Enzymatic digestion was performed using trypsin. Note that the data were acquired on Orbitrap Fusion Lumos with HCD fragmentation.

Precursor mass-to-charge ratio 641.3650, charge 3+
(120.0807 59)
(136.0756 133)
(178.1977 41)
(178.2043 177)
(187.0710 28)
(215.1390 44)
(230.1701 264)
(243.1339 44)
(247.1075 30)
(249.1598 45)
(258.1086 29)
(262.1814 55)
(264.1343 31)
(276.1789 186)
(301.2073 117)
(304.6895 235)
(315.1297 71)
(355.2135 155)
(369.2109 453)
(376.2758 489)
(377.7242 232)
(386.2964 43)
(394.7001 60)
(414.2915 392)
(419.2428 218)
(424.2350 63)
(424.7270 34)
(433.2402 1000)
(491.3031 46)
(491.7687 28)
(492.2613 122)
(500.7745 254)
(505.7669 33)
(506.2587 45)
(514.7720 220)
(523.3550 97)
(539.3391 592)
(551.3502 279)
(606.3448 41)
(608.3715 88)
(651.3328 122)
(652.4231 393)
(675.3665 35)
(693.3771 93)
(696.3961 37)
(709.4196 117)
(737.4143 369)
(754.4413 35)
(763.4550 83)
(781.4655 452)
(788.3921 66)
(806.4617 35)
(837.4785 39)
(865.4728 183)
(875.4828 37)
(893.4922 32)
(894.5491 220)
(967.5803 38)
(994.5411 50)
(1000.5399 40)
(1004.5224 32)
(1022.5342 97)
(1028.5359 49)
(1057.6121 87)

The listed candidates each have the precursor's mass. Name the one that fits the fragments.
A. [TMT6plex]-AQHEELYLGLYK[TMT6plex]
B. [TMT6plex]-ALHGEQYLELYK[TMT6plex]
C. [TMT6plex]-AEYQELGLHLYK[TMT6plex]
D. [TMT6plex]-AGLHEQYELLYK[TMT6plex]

Which one? B, [TMT6plex]-ALHGEQYLELYK[TMT6plex].

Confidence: 99%
Peak annotations:
immonium Y 136.0756
int. GE 187.0710
int. LE-CO 215.1390
whole tag 230.1701
int. LE 243.1339
int. EQ 258.1086
b3^2+ 276.1789
b1 301.2073
b4^2+ 304.6895
int. GEQ 315.1297
b5^2+ 369.2109
y1 376.2758
a2 386.2964
b2 414.2915
b6-H2O^2+ 424.2350
b6-NH3^2+ 424.7270
b6^2+ 433.2402
b7-H2O^2+ 505.7669
b7-NH3^2+ 506.2587
b7^2+ 514.7720
a3 523.3550
y2 539.3391
b3 551.3502
b4 608.3715
y3 652.4231
a5 709.4196
b5 737.4143
y4-H2O 763.4550
y4 781.4655
a6 837.4785
b6 865.4728
y5 894.5491
a7 1000.5399
b7 1028.5359
y6 1057.6121